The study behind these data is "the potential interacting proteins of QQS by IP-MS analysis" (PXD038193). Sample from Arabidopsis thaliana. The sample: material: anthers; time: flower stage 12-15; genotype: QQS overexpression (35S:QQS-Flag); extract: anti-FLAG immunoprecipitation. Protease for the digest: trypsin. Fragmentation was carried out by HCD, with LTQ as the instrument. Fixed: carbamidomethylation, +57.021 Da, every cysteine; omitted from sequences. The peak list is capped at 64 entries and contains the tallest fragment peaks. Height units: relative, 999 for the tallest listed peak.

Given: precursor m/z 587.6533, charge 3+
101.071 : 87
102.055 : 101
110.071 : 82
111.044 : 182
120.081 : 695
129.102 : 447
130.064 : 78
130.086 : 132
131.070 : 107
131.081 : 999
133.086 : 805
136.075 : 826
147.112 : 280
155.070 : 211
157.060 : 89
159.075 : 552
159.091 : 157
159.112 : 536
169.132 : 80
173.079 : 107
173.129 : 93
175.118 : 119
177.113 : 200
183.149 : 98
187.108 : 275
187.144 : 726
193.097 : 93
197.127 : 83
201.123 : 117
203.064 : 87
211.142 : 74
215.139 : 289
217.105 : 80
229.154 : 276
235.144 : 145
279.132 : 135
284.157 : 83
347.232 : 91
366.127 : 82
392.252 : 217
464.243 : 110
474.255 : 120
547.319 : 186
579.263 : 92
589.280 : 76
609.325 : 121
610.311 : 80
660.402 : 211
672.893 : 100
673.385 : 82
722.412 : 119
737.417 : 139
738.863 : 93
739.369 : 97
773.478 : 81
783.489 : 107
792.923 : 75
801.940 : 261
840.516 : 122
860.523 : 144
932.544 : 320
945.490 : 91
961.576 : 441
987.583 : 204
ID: SAEENGLKPILFDSLK, 0.99
PTMs: none; Molecular formula: C79H129N19O26; Monoisotopic mass: 1759.9356 Da; Intensity explained: 33%; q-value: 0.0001; Stretches of unproven order: S1-A2, N5-K8, P9-I10, F12-D13, S14-L15
Peak labels: imm(E) = 102.055, imm(F) = 120.081, y1-H2O = 129.102, y1-NH3 = 130.086, a2 = 131.081, y1 = 147.112, b2 = 159.075, y3 = 347.232, y5 = 609.325, y12^2 = 672.893, y6 = 722.412, y13^2 = 737.417, y14-H2O^2 = 792.923, y14^2 = 801.940, y8 = 932.544